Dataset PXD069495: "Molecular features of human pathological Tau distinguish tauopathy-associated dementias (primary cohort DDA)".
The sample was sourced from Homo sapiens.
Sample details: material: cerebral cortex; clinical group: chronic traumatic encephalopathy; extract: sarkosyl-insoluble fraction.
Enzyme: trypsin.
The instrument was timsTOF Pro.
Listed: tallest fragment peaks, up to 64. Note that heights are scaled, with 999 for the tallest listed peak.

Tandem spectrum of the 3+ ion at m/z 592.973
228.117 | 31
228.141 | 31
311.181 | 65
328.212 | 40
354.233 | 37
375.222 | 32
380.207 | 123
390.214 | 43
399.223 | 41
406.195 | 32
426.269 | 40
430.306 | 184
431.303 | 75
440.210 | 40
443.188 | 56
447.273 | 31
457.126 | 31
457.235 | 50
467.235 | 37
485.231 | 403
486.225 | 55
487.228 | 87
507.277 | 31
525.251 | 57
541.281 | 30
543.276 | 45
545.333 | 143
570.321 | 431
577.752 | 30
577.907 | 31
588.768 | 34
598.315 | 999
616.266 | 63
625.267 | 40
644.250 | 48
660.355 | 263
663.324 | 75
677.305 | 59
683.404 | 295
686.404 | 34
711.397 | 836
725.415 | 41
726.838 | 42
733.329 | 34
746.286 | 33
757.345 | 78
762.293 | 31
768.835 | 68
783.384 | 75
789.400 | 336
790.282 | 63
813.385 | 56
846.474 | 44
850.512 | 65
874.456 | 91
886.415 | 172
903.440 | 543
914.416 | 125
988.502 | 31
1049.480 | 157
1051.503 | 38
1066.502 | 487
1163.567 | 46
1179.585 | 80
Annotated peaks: b5 = 598.315 | b6 = 711.397 | y8 = 903.440 | y9 = 1066.502 | a5 = 570.321 | b4 = 485.231 | y7 = 789.400 | a6 = 683.404 | y6 = 660.355 | y4 = 430.306 | y8-NH3 = 886.415 | y9-NH3 = 1049.480 | y5 = 545.333 | b7 = 874.456 | y10 = 1179.585 | b3 = 311.181 | a4 = 457.235 | int. N[Deamidated]GII = 399.223 | b8 = 988.502
Sequence: RGPC[Propionamide]IIYNEDN[Deamidated]GIIK
ID confidence: almost certain
Mods: propionamide on C4 and deamidation on N11
Molecular formula: C77H125N21O25S
Calculated mass: 1775.8876 Da
Bond coverage: 9 of 14
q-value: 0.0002
Species: Homo sapiens
Precursor neutral mass: 1775.897 Da
Order not shown by the fragments: R1-P3, G12-K15